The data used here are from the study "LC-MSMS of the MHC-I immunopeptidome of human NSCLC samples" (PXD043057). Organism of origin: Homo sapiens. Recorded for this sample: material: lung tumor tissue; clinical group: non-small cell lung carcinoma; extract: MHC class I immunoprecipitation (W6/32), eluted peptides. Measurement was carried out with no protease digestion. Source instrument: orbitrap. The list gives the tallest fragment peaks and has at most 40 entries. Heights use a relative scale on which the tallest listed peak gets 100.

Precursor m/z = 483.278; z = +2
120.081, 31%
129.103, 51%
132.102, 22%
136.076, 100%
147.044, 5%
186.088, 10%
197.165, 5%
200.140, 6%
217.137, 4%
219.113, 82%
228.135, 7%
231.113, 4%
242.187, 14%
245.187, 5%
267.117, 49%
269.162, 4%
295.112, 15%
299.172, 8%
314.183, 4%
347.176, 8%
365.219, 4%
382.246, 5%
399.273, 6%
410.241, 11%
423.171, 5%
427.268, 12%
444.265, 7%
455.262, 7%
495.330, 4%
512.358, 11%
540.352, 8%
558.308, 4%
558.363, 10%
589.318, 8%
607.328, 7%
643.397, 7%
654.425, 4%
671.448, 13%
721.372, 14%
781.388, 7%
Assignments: y1 = 132.102, y2 = 245.187, y5 = 558.363, y6 = 671.448, b2 = 295.112, b5 = 607.328, b6 = 721.372, y6-17 = 654.425, b5-18 = 589.318, a2 = 267.117, int(AN) = 186.088, int(KA) = 200.140, int(NL) = 228.135, int(LK) = 242.187, int(ANL) = 299.172, int(KAN) = 314.183, int(LKAN) = 427.268, int(MLKA) = 444.265, immonium Y = 136.076
Suggested sequence: YMLKANLI
ID confidence: 99%
Alternative assignments: none found
Elemental formula: C45H76N10O11S
Calculated monoisotopic mass: 964.5416 Da
Intensity explained: 54%
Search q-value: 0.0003
Order not shown by the fragments: Y1-M2, K4-A5